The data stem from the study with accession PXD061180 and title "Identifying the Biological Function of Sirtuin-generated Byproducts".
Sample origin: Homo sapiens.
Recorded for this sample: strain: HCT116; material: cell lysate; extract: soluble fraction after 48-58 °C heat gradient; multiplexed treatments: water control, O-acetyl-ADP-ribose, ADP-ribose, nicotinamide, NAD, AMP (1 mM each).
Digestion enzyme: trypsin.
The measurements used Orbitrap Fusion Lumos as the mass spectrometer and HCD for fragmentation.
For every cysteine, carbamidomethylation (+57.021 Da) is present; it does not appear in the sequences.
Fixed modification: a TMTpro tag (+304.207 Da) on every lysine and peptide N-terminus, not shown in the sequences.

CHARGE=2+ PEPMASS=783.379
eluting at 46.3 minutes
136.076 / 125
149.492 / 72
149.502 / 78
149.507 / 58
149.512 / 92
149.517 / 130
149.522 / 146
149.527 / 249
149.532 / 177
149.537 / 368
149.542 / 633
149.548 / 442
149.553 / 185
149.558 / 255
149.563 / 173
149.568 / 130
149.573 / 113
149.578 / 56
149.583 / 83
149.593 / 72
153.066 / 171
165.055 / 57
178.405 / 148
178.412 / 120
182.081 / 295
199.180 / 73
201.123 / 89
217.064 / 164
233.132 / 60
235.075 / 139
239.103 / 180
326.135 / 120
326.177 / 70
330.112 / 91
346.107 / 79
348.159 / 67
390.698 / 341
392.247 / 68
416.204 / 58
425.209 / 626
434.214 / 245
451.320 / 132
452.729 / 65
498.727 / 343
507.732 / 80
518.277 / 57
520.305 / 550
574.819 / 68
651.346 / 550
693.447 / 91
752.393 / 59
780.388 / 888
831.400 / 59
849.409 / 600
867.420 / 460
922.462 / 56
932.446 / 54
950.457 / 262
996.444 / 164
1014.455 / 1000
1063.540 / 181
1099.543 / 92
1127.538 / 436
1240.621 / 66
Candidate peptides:
* SQMESM(ox)LISGY 0.99
PTMs: oxidation on M6; Elemental formula: C60[13C]7H109N13[15N]2O23S2; Theoretical neutral mass: 1564.7438 Da; Bond coverage: 10 of 10; Protein: T-complex protein 1 subunit alpha (TCP1, P17987); Residues: 204-214; Organism: Homo sapiens; Peptide ends: one end was not made by the enzyme
Explained peaks: 136.076 = imm. Y, 182.081 = y1, 201.123 = int(IS), 217.064 = int(SM(ox)-H2O), 235.075 = int(SM(ox)), 239.103 = y2, 326.135 = y3, 348.159 = int(SM(ox)L), 392.247 = b1, 520.305 = b2, 651.346 = b3, 752.393 = a4, 780.388 = b4, 849.409 = b5-H2O, 867.420 = b5, 950.457 = b6-CH4SO, 996.444 = b6-H2O, 1014.455 = b6, 1063.540 = b7-CH4SO, 1099.543 = a7, 1127.538 = b7, 1240.621 = b8